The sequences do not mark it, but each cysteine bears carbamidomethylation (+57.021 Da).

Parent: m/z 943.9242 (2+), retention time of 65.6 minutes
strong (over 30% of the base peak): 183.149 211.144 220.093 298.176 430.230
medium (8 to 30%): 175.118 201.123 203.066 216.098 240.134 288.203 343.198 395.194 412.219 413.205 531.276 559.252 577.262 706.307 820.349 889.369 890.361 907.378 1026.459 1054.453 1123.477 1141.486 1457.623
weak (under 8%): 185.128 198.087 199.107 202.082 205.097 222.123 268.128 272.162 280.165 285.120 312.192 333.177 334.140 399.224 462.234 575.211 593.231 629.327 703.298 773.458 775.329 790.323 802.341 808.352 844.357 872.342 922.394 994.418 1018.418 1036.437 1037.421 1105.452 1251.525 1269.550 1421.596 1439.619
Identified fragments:
430.230 → y4
183.149 → PL-CO internal
211.144 → PL internal
220.093 → y2
298.176 → PLS internal
413.205 → y4-NH3
1054.453 → b9
907.378 → b8
203.066 → y2-NH3
1141.486 → b10
820.349 → b7
412.219 → y4-H2O
577.262 → b5
1123.477 → b10-H2O
1026.459 → a9
706.307 → b6
216.098 → SQ internal
1457.623 → b13
559.252 → b5-H2O
889.369 → b8-H2O
531.276 → y5
201.123 → LS internal
890.361 → b8-NH3
334.140 → b3
1439.619 → b13-H2O
462.234 → b4
280.165 → PLS-H2O internal
1037.421 → b9-NH3
333.177 → y3
1251.525 → b11-H2O
205.097 → b2
1269.550 → b11
198.087 → SQ-H2O internal
1036.437 → b9-H2O
202.082 → y2-H2O
399.224 → STPL internal
312.192 → TPL internal
802.341 → b7-H2O
199.107 → TP internal
Best hit: FGEKDENSFSQSTPLSN - confident, 99%
Elemental formula: C80H119N21O32
Matched intensity: 80%
Backbone bonds with an ion: 14 of 16
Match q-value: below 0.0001
Protein match: ATP-dependent Clp protease proteolytic subunit (g.15580, A0A1B6EX21)
Position in protein: 225-241
Precursor neutral mass: 1885.834 Da
Order taken from the database: F1-G2, S16-N17

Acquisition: Conditions of this sample: organism: Cuerna striata; material: spermatostyles (pooled from several males); extract: SDS-PAGE gel slice, in-gel tryptic digest; fraction: gel slice 4. The enzyme used for digestion was trypsin. Instrument used: Orbitrap Fusion Lumos.